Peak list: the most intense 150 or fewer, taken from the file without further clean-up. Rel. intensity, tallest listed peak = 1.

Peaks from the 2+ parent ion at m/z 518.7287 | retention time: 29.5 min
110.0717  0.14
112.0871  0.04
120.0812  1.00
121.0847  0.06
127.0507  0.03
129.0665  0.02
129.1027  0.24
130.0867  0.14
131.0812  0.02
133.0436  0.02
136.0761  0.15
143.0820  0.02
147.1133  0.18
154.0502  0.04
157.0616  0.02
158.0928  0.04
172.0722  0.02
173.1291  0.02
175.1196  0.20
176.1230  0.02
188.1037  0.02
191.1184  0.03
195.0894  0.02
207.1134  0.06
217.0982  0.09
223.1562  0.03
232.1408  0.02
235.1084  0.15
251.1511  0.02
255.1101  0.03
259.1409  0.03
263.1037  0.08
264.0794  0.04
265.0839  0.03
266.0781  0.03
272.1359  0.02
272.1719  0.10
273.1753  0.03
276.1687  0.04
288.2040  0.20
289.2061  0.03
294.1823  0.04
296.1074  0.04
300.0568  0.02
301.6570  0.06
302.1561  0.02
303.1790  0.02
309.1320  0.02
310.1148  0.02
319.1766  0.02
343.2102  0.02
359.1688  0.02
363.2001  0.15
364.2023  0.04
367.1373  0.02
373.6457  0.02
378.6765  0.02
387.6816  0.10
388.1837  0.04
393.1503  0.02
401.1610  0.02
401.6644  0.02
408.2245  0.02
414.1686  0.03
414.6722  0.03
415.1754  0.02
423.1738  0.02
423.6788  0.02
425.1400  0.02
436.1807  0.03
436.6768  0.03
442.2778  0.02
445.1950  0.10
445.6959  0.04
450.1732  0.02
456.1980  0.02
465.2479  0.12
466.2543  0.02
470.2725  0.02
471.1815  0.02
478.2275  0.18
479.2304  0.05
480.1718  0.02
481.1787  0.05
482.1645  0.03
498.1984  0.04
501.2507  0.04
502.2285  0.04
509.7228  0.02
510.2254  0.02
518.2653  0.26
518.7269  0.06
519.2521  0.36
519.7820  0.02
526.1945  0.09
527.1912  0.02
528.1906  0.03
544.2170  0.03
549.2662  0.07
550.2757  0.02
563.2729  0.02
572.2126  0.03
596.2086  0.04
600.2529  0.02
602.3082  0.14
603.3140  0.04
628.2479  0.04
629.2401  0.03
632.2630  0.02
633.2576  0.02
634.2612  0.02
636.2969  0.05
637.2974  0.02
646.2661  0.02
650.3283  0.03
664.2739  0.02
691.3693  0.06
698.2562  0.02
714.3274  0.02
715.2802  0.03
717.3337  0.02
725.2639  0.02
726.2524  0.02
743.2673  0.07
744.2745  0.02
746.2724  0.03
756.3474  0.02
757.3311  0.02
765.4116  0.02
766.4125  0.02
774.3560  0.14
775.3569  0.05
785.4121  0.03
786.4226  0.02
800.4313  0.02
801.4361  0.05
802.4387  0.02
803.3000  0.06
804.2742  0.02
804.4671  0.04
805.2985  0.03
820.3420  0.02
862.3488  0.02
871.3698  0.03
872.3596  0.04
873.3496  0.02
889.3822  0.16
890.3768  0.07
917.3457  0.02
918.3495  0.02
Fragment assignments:
mz,ion
147.1133,y1 +K
294.1823,y2 +F
408.2245,y3 +N
465.2479,y4 +G
602.3082,y5 +H
301.6570,y5++
717.3337,y6 +D
359.1688,y6++
774.3560,y7 +G
387.6816,y7++
889.3822,y8 +D
445.1950,y8++
263.1037,b2 +FD
572.2126,b5 +GDH
629.2401,b6 +G
129.1027,y1-H2O
130.0867,y1-NH3
756.3474,y7-H2O
757.3311,y7-NH3
378.6765,y7-H2O++
871.3698,y8-H2O
872.3596,y8-NH3
725.2639,b7-H2O
726.2524,b7-NH3
235.1084,a2
544.2170,a5
509.7228,parent-H2O++
518.7269,parent++
172.0722,internal GN
195.0894,internal HG
309.1320,internal HGN
310.1148,internal GDH
367.1373,internal GDHG
425.1400,internal DGDH
456.1980,internal HGNF
110.0717,imm(H)
120.0812,imm(F)
121.0847,imm(F) isotope
302.1561,y5++ isotope
388.1837,y7++ isotope
445.6959,y8++ isotope
466.2543,y4 isotope
510.2254,parent-H2O++ isotope
603.3140,y5 isotope
775.3569,y7 isotope
Candidates, best first:
#1 FDGDHGNFK, 99%
PTMs: none | Error: +1.8 ppm | Matched intensity: 45% | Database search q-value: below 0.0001 | Organism: Bombyx mori | Measured neutral mass: 1035.443 Da | Order not fixed by the main ion series: none

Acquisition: The sample was obtained from Bombyx mori. Experimental condition: material: whole animal; time: pupa, day 3 post-pupation; stage: pupa. Protein cleavage by trypsin. Spectra from Orbitrap Exploris 480, fragmentation method HCD.